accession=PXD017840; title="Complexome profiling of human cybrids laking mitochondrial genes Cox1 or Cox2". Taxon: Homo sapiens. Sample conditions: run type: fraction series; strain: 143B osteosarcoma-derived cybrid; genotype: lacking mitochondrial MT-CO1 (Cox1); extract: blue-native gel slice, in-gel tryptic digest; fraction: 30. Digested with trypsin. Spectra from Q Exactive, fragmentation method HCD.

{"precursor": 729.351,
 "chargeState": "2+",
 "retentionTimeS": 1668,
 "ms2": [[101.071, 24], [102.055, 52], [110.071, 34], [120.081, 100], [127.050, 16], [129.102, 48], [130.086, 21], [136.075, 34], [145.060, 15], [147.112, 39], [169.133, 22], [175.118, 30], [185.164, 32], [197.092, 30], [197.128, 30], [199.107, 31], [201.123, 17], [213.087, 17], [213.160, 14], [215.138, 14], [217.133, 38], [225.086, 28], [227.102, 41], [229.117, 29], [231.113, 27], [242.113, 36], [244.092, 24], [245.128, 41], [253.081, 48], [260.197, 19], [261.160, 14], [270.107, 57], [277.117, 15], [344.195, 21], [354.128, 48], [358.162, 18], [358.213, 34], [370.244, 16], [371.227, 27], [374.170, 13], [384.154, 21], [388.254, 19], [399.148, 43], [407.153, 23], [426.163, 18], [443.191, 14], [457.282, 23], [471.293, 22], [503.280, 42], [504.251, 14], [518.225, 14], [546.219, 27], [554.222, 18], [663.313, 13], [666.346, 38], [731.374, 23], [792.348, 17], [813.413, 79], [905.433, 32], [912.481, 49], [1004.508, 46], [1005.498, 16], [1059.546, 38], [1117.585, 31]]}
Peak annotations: 147.112 [y1 +K]; 260.197 [y2 +L]; 388.254 [y3 +Q]; 503.280 [y4 +D]; 666.346 [y5 +Y]; 813.413 [y6 +F]; 912.481 [y7 +V]; 1059.546 [y8 +F]; 270.107 [b2 +[Carbamidomethyl]-DP]; 399.148 [b3 +E]; 546.219 [b4 +F]; 792.348 [b6 +VF]; 129.102 [y1-H2O]; 130.086 [y1-NH3]; 370.244 [y3-H2O]; 371.227 [y3-NH3]; 145.060 [a1]; 242.113 [a2]; 518.225 [a4]; 374.170 [internal PEF]; 407.153 [internal YDQ]; 426.163 [internal FYD]; 554.222 [internal FYDQ]; 101.071 [immonium Q]; 102.055 [immonium E]; 120.081 [immonium F]; 136.075 [immonium Y]
Best hit: [Carbamidomethyl]-DPEFVFYDQLK
How sure: toss-up, 50%
Other candidates: D[Carbamidomethyl]PEFVFYDQLK (long shot, 15%); DPE[Carbamidomethyl]FVFYDQLK (long shot, 5%); another sequence or form (long shot, 30%)
Measured neutral mass: 1456.687 Da